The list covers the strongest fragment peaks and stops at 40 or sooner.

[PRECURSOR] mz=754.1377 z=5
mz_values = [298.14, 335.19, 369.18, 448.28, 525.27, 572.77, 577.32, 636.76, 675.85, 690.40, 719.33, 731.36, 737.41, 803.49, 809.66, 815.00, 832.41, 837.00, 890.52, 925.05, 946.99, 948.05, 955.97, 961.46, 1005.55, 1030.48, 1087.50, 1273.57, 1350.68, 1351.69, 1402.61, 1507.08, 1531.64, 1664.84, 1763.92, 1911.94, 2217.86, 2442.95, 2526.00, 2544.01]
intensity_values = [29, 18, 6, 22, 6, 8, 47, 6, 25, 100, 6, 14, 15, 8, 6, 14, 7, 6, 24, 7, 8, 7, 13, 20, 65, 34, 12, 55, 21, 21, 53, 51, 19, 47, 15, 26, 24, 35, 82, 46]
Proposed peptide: unassigned
Measured neutral mass: 3765.652 Da

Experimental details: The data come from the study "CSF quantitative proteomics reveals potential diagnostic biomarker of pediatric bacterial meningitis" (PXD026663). Sample: Homo sapiens. Sample conditions: material: cerebrospinal fluid. The protease used was trypsin. Analysis was carried out on Q Exactive. Where isotope peaks gave a fragment's charge, it was converted to its singly charged m/z.